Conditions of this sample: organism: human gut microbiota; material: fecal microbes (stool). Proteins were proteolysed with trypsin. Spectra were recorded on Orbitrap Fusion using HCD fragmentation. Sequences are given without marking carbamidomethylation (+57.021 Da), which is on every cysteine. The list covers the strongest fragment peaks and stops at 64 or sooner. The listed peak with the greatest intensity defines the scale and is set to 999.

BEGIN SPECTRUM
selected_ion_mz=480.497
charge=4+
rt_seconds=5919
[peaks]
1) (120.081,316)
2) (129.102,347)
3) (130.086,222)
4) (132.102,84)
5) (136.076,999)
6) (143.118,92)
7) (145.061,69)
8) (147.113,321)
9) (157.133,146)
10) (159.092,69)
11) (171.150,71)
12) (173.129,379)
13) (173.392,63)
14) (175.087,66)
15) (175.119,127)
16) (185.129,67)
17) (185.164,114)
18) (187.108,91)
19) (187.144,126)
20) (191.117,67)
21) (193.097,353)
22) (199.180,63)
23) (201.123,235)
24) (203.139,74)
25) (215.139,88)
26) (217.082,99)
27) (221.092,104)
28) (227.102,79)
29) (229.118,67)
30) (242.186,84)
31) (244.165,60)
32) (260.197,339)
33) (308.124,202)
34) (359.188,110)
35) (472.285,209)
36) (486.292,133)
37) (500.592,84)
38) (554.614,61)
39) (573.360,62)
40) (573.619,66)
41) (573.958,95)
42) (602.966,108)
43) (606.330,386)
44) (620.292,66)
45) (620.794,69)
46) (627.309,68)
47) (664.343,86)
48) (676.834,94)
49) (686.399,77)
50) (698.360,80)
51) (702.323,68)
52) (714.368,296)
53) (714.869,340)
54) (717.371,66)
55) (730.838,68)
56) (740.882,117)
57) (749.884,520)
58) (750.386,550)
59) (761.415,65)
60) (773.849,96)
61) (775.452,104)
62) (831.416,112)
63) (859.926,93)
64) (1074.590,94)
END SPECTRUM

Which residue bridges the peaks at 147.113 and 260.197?
Gap: 113.084 | Match: leucine or isoleucine (L/I) | Residue mass: 113.084

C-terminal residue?
That is lysine (K).

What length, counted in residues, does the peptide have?
17 residues in total.

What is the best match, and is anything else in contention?
ISGYATDHGFDRIPELK
Certainty: very strong

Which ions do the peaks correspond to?
imm(Y) 136.08, y13++ isotope 750.39, y13++ 749.88, y10++ 606.33, a2 173.13, internal-GY-CO 193.10, y1-H2O 129.10, y12++ isotope 714.87, y2 260.20, y1 147.11, imm(F) 120.08, y12++ 714.37, b2 201.12, y1-NH3 130.09, internal-SGY 308.12, y4 486.29, y13-H2O++ 740.88, y14++ 831.42, internal-GY 221.09, internal-TD 217.08, y15+++ isotope 573.96, y9 1074.59, y15++ 859.93, y2-H2O 242.19, internal-PE 227.10, internal-SG 145.06, y15+++ 573.62, y14+++ 554.61

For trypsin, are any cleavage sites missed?
The count is 1, after R12.

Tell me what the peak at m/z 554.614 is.
At m/z 554.614 the ion is y14+++, which denotes the last 14 residues (YATDHGFDRIPELK), charge 3+.